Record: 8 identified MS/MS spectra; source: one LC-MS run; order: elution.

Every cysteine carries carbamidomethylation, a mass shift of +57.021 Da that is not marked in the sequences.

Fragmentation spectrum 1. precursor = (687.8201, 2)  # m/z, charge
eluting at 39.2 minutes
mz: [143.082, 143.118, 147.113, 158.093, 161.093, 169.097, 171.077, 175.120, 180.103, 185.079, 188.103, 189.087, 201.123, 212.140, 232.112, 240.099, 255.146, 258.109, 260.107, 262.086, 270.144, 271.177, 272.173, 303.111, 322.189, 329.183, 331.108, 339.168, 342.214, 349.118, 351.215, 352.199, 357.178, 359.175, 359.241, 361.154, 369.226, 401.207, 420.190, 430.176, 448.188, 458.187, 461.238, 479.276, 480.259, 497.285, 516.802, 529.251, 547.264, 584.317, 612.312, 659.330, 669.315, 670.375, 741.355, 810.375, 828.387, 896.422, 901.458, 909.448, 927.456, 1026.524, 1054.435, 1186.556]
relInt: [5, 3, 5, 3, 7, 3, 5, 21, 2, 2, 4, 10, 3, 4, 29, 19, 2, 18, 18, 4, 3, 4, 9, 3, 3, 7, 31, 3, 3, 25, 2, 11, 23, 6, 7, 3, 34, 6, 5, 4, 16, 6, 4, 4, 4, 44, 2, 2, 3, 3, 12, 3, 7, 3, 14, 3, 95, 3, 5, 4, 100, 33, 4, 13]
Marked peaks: 175.120 is y1+ +R | 272.173 is y2+ +P | 369.226 is y3+ +P | 497.285 is y4+ +Q | 612.312 is y5+ +D | 741.355 is y6+ +E | 828.387 is y7+ +S | 927.456 is y8+ +V | 1026.524 is y9+ +V | 1186.556 is y10+ +C | 189.087 is b2+ +ST | 349.118 is b3+ +C | 448.188 is b4+ +V | 158.093 is y1-NH3+ | 255.146 is y2-NH3+ | 351.215 is y3-H2O+ | 352.199 is y3-NH3+ | 479.276 is y4-H2O+ | 480.259 is y4-NH3+ | 810.375 is y7-H2O+ | 909.448 is y8-H2O+ | 171.077 is b2-H2O+ | 331.108 is b3-H2O+ | 430.176 is b4-H2O+ | 161.093 is a2+ | 420.190 is a4+ | 232.112 is CV-CO internal | 260.107 is CV internal | 262.086 is TC internal | 359.175 is CVV internal | 361.154 is TCV internal
First choice: STCVVSEDQPPR
Estimated confidence: 0.99
Modifications: only the fixed ones
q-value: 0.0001
Organism: Bombyx mori

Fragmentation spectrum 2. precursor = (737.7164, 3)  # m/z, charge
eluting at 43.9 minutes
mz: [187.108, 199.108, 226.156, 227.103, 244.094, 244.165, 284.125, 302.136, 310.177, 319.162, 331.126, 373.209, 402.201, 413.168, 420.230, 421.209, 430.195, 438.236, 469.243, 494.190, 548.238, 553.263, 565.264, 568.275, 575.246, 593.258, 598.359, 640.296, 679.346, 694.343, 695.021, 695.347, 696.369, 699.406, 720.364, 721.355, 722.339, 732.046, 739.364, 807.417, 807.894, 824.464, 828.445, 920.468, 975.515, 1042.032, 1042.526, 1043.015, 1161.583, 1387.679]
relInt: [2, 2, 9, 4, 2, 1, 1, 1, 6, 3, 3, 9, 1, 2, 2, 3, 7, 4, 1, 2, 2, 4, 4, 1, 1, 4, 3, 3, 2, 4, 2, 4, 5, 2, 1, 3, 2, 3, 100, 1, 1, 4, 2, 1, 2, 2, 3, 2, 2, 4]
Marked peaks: 373.209 is y3+ +PEK | 187.108 is y3++ | 598.359 is y5+ +PK | 699.406 is y6+ +T | 828.445 is y7+ +E | 975.515 is y8+ +F | 1161.583 is y10+ +GE | 1387.679 is y12+ +PE | 694.343 is y12++ | 1042.032 is y18++ | 695.021 is y18+++ | 226.156 is b2+ +KP | 469.243 is b4+ +QD | 696.369 is b6+ +NL | 824.464 is b7+ +K | 920.468 is y16-H2O++ | 679.346 is b6-NH3+ | 732.046 is prec-NH3+++ | 284.125 is PEG internal | 413.168 is PEGE internal | 568.275 is PQDNL internal | 1042.526 is y18++ 13C
First choice: KPQDNLKPEGEFETPKPEK
Estimated confidence: 0.99
Modifications: none
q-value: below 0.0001

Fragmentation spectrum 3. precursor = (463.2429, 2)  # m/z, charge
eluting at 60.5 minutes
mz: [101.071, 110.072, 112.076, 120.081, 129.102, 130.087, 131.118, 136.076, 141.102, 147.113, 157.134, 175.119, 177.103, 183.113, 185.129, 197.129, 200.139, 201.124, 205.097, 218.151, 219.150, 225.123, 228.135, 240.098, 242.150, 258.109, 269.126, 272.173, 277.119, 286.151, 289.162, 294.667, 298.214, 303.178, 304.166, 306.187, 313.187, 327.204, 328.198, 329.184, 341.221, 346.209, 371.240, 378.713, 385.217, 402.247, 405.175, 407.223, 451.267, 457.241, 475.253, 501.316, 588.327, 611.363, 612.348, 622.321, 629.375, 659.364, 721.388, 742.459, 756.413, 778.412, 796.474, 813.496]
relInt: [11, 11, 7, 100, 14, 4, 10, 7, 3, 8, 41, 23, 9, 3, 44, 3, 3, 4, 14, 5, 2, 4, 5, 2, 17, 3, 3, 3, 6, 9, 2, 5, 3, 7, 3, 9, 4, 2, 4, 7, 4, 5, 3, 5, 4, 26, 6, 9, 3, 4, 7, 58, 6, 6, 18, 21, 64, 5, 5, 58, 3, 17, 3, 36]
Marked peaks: 147.113 is y1+ +K | 218.151 is y2+ +A | 346.209 is y3+ +Q | 475.253 is y4+ +E | 622.321 is y5+ +F | 721.388 is y6+ +V | 778.412 is y7+ +G | 205.097 is b2+ +FG | 304.166 is b3+ +V | 129.102 is y1-H2O+ | 130.087 is y1-NH3+ | 200.139 is y2-H2O+ | 201.124 is y2-NH3+ | 328.198 is y3-H2O+ | 329.184 is y3-NH3+ | 457.241 is y4-H2O+ | 177.103 is a2+ | 405.175 is FEQ internal | 101.071 is immonium Q | 120.081 is immonium F
First choice: FGVFEQAK
Estimated confidence: 0.99
Modifications: none
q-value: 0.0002
Organism: Bombyx mori
Probable co-eluting peptide: LALQVVQR, 2+, precursor 463.79. Ions: 175.119 is y1+ | 185.129 is b2+ | 298.214 is b3+ | 303.178 is y2+ | 402.247 is y3+ | 501.316 is y4+ | 629.375 is y5+ | 742.459 is y6+ | 813.496 is y7+

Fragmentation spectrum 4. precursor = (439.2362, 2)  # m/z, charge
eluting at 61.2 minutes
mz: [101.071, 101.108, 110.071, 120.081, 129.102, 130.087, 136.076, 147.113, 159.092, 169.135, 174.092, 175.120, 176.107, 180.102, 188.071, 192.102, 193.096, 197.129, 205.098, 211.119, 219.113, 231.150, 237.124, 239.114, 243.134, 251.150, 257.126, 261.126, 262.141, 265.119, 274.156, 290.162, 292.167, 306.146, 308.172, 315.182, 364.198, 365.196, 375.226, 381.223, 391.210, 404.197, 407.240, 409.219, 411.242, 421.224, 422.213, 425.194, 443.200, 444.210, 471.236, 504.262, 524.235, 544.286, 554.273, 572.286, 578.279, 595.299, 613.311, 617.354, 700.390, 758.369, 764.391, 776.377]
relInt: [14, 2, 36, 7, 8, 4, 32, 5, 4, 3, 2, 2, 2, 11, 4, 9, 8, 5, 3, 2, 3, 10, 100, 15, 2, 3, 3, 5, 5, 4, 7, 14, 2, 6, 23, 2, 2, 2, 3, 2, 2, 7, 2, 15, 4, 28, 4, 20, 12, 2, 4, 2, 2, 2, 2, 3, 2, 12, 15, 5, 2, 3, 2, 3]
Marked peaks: 147.113 is y1+ +K | 262.141 is y2+ +D | 375.226 is y3+ +L | 504.262 is y4+ +E | 617.354 is y5+ +I | 764.391 is y6+ +M[Oxidation] | 261.126 is b2+ +LM[Oxidation] | 129.102 is y1-H2O+ | 130.087 is y1-NH3+ | 700.390 is y6-CH4SO+ | 197.129 is b2-CH4SO+ | 407.240 is prec-CH4SO++ | 101.108 is immonium K
First choice: LM[Oxidation]IELDK
Estimated confidence: 0.90
Modifications: oxidation on M2
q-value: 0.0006

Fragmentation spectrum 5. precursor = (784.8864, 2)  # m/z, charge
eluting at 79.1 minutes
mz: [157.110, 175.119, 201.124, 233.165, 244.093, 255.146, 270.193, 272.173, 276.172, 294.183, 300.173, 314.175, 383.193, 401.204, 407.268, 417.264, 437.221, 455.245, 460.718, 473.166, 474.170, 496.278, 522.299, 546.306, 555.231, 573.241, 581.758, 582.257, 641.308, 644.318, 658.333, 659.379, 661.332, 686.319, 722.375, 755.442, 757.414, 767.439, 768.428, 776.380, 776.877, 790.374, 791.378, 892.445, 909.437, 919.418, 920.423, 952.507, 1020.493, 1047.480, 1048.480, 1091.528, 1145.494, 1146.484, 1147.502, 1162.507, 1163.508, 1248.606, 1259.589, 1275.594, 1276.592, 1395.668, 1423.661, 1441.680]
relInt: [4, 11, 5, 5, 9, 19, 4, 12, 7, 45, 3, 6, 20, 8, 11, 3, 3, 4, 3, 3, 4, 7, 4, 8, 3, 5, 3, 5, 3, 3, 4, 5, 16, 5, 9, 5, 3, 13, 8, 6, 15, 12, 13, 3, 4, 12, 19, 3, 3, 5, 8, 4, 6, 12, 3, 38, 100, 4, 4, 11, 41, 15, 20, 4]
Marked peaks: 294.183 is y2+ +FK | 407.268 is y3+ +L | 522.299 is y4+ +D | 270.193 is b2+ +RL | 417.264 is b3+ +F | 546.306 is b4+ +E | 661.332 is b5+ +D | 790.374 is b6+ +E | 919.418 is b7+ +E | 1047.480 is b8+ +Q | 1162.507 is b9+ +D | 581.758 is b9++ | 1275.594 is b10+ +L | 276.172 is y2-H2O+ | 1145.494 is b9-NH3+ | 573.241 is b9-NH3++ | 776.380 is prec-NH3++
First choice: RLFEDEEQDLFK
Estimated confidence: 0.99
Modifications: none
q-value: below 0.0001

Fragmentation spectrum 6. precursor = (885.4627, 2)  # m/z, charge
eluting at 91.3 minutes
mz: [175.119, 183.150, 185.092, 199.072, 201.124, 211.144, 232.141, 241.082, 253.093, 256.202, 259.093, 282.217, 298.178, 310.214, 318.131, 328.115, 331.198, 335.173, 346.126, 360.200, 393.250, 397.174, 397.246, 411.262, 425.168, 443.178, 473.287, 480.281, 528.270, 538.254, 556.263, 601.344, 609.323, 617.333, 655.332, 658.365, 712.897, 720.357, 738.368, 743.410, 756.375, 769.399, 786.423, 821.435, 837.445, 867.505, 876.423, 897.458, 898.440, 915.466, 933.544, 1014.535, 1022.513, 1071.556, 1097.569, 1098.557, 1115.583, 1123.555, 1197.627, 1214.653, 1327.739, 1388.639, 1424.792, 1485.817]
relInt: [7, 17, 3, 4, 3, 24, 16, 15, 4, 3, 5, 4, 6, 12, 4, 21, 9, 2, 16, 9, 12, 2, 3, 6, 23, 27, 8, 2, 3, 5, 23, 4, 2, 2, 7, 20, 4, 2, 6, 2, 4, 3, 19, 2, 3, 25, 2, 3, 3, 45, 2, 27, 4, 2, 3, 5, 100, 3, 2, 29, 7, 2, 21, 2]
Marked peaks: 175.119 is y1+ +R | 232.141 is y2+ +G | 360.200 is y3+ +Q | 473.287 is y4+ +L | 601.344 is y5+ +Q | 658.365 is y6+ +G | 786.423 is y7+ +Q | 915.466 is y8+ +E | 1014.535 is y9+ +V | 1115.583 is y10+ +T | 1214.653 is y11+ +V | 1327.739 is y12+ +L | 1424.792 is y13+ +P | 712.897 is y13++ | 259.093 is b2+ +[Acetyl]-SE | 346.126 is b3+ +S | 443.178 is b4+ +P | 556.263 is b5+ +L | 655.332 is b6+ +V | 756.375 is b7+ +T | 769.399 is y7-NH3+ | 897.458 is y8-H2O+ | 898.440 is y8-NH3+ | 1097.569 is y10-H2O+ | 1098.557 is y10-NH3+ | 1197.627 is y11-NH3+ | 241.082 is b2-H2O+ | 328.115 is b3-H2O+ | 425.168 is b4-H2O+ | 538.254 is b5-H2O+ | 738.368 is b7-H2O+ | 837.445 is b8-H2O+ | 318.131 is a3+ | 528.270 is a5+ | 183.150 is PL-CO internal | 185.092 is SP internal | 201.124 is VT internal | 211.144 is PL internal | 298.178 is SPL internal | 310.214 is PLV internal | 397.246 is SPLV internal | 411.262 is PLVT internal
First choice: [Acetyl]-SESPLVTVEQGQLQGR
Estimated confidence: 0.90
Modifications: acetylation on the N-terminus
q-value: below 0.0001

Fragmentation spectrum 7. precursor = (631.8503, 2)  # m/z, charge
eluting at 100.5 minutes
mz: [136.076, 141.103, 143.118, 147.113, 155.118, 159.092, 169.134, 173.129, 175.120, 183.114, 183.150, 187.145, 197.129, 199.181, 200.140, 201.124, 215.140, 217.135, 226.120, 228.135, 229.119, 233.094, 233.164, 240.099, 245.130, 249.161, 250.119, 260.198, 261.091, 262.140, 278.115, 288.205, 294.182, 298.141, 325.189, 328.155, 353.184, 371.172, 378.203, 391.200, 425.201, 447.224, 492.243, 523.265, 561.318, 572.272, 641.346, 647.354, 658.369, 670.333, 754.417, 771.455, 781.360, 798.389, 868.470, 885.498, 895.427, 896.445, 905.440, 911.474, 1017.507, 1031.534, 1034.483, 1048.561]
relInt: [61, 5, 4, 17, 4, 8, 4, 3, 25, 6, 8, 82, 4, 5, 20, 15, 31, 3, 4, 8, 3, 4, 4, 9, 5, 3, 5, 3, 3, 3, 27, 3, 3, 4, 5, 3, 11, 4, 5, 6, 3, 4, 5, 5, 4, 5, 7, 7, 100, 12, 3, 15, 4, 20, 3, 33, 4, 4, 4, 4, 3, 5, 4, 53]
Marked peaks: 175.120 is y1+ +R | 288.205 is y2+ +I | 561.318 is y4+ +SW | 658.369 is y5+ +P | 771.455 is y6+ +I | 885.498 is y7+ +N | 1048.561 is y8+ +Y | 215.140 is b2+ +TL | 378.203 is b3+ +Y | 492.243 is b4+ +N | 641.346 is y5-NH3+ | 868.470 is y7-NH3+ | 1031.534 is y8-NH3+ | 197.129 is b2-H2O+ | 187.145 is a2+ | 200.140 is NI-CO internal | 228.135 is NI internal | 250.119 is YN-CO internal | 278.115 is YN internal | 325.189 is NIP internal | 371.172 is PSW internal | 391.200 is LYN internal | 136.076 is immonium Y | 159.092 is immonium W
First choice: TLYNIPSWIR
Estimated confidence: 0.99
Modifications: none
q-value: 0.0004
Organism: Bombyx mori

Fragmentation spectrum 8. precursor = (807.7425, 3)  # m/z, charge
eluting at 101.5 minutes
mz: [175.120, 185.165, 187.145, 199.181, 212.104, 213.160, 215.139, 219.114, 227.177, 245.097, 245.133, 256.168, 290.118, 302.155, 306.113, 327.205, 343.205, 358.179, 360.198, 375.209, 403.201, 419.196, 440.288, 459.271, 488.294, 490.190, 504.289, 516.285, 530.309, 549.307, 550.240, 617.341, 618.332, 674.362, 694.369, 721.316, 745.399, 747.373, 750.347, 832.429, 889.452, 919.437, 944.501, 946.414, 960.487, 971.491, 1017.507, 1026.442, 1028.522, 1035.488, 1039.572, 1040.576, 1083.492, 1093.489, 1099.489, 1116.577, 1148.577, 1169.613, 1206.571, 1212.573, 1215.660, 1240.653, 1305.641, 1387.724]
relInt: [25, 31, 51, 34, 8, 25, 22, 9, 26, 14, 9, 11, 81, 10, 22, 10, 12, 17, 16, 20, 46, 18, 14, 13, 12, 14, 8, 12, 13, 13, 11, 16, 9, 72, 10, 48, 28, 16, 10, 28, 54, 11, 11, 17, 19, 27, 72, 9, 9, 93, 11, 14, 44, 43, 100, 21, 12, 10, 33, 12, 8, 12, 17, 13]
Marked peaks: 175.120 is y1+ +R | 360.198 is y3+ +AN | 459.271 is y4+ +V | 530.309 is y5+ +A | 617.341 is y6+ +S | 674.362 is y7+ +G | 745.399 is y8+ +A | 832.429 is y9+ +S | 889.452 is y10+ +G | 960.487 is y11+ +A | 1017.507 is y12+ +G | 1116.577 is y13+ +V | 1215.660 is y14+ +V | 213.160 is b2+ +VL | 946.414 is b8+ | 1093.489 is b9+ +F | 1206.571 is b10+ +I | 1305.641 is b11+ +V | 185.165 is a2+ | 256.168 is VVG internal | 327.205 is VVGA internal | 750.347 is PNYDFI internal
First choice: VLEDPNYDFIVVGAGSAGSAVANR
Estimated confidence: 0.99
Modifications: none
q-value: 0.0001
Organism: Bombyx mori

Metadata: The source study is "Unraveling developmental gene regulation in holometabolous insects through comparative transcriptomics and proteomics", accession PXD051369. Source species: Bombyx mori. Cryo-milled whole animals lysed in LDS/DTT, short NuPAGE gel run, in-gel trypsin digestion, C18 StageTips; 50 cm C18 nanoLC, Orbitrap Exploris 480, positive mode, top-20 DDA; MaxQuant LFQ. Sample conditions: material: whole animal; time: pupa, day 3 post-pupation; stage: pupa. The proteins had been digested by trypsin. The instrument was Orbitrap Exploris 480, and the fragmentation method was HCD.